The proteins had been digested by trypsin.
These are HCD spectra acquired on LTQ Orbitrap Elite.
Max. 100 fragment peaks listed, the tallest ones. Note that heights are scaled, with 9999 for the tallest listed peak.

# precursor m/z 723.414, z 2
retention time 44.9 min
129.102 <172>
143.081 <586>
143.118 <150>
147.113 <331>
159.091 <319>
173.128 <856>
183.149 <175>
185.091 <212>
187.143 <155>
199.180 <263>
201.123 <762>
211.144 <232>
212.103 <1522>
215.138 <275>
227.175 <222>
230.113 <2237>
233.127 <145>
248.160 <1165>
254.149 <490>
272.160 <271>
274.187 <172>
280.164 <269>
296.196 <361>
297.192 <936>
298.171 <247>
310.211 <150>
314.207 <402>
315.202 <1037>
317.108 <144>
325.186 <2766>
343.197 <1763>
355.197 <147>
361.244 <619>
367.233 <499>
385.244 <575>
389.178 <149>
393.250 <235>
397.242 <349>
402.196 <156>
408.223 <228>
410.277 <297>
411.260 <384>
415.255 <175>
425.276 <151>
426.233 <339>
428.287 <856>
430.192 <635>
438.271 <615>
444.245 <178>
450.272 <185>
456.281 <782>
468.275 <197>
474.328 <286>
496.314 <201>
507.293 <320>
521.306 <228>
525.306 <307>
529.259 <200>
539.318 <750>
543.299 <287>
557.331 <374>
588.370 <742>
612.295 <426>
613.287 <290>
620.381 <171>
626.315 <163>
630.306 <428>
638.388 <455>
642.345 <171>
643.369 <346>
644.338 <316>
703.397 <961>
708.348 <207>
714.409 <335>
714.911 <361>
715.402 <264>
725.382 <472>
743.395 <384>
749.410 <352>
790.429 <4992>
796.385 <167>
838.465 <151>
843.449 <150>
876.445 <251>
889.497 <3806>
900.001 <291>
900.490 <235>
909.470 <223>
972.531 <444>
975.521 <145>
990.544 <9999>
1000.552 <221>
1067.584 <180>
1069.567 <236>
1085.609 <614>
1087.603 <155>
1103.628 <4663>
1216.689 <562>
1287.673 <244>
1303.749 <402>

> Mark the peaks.
147.11 → y1 +K
248.16 → y2 +T
361.24 → y3 +I
474.33 → y4 +L
588.37 → y5 +N
703.40 → y6 +D
790.43 → y7 +S
889.50 → y8 +V
990.54 → y9 +T
1103.63 → y10 +L
1303.75 → y12 +SL
143.08 → b2 +AA
230.11 → b3 +S
343.20 → b4 +L
456.28 → b5 +L
557.33 → b6 +T
129.10 → y1-H2O
972.53 → y9-H2O
1085.61 → y10-H2O
643.37 → y12-H2O 2+
212.10 → b3-H2O
325.19 → b4-H2O
438.27 → b5-H2O
539.32 → b6-H2O
638.39 → b7-H2O
315.20 → a4
428.29 → a5
714.41 → precursor-H2O 2+
173.13 → SL-CO internal
187.14 → LT-CO internal
199.18 → LL-CO internal
201.12 → SL internal
215.14 → LT internal
227.18 → LL internal
254.15 → ASL-H2O internal
272.16 → ASL internal
296.20 → SLL-H2O internal
314.21 → SLL internal
317.11 → SDN internal
385.24 → ASLL internal
415.26 → SLLT internal
430.19 → SDNL internal
714.91 → precursor-H2O 2+ isotope

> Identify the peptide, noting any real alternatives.
AASLLTVSDNLITK
Match probability: 99%
Other candidates: none

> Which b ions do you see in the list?
b2, b3, b4, b5 and b6.